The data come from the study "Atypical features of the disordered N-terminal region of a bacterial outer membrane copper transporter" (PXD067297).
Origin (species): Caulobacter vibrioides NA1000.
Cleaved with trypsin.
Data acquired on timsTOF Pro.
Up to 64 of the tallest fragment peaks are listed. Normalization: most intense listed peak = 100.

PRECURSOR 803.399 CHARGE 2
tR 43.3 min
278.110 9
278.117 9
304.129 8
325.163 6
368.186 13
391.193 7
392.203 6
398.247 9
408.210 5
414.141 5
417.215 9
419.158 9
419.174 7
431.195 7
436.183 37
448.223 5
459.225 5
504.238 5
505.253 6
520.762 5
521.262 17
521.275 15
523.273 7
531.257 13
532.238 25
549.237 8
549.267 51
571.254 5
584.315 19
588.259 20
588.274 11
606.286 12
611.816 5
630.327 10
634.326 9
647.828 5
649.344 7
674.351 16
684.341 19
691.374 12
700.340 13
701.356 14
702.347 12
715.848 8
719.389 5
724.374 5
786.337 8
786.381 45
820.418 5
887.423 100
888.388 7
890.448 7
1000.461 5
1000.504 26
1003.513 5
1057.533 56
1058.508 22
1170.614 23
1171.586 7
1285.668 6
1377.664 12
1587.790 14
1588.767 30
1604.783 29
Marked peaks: 887.42 is y7, 1057.53 is y9, 549.27 is b5, 786.38 is y6, 436.18 is b4, 1000.50 is y8, 532.24 is b5-NH3, 1170.61 is y10, 584.32 is y4, 701.36 is b7-H2O, 531.26 is b5-H2O, 702.35 is b7-NH3, 606.29 is b6, 588.27 is b6-H2O, 634.33 is y11-NH3²⁺, 419.16 is b4-NH3, 715.85 is y12-NH3²⁺, 304.13 is b3-H2O, 520.76 is y9-NH3²⁺, 820.42 is b8, 724.37 is y12²⁺
Possible sequences:
  ASYNLGITSDYVFR - low
  ASYNLGLTSDYVFR - low
  ASYNIGLTSDYVFR - very low
Measured neutral mass: 1604.783 Da